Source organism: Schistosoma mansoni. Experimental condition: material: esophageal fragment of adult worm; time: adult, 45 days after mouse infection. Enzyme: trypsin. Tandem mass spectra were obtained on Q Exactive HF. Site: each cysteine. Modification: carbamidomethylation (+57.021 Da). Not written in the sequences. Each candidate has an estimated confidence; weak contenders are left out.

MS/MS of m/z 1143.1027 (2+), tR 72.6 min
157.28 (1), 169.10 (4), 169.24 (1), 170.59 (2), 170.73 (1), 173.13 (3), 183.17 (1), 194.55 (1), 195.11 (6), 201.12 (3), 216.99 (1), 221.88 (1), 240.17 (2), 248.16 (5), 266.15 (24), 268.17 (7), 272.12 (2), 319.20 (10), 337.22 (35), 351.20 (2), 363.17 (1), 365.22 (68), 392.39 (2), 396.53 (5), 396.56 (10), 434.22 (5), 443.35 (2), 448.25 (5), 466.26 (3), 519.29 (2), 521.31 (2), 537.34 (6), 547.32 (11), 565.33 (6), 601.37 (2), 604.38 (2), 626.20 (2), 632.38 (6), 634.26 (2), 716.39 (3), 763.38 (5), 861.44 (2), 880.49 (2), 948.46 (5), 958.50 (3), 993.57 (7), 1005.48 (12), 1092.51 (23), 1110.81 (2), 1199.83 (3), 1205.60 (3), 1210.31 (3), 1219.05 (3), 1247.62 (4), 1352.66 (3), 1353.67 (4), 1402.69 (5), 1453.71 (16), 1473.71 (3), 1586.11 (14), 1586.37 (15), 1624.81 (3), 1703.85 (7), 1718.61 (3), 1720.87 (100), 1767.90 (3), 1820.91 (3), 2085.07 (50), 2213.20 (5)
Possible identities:
  TVPPAVPGITFLSGGQSELDATK: confident, 99%
Chemical formula: C102H165N25O34 | Calculated mass: 2284.1951 Da | Bond coverage: 13 of 22 | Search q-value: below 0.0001 | Source protein: Fructose-bisphosphate aldolase (P53442) | Residues: 260-282 | Organism: Schistosoma mansoni | Neutral mass: 2284.191 Da | Residues the ladder does not order: T1-V2, P3-A5, P7-I9, G15-Q16, S17-L19, T22-K23
Marked peaks: int. PA (169.10) | a2 (173.13) | int. PP (195.11) | b2 (201.12) | y2 (248.16) | int. PPA (266.15) | int. PAV (268.17) | y3 (319.20) | int. VPPA (365.22) | y4 (434.22) | b5-H2O (448.25) | b5 (466.26) | int. PPAVPG (519.29) | a6 (537.34) | b6 (565.33) | y7 (763.38) | y9 (948.46) | y10 (1005.48) | y11 (1092.51) | y12 (1205.60) | y13 (1352.66) | y13+i (1353.67) | y14 (1453.71) | y17-NH3 (1703.85) | y17 (1720.87) | y21 (2085.07)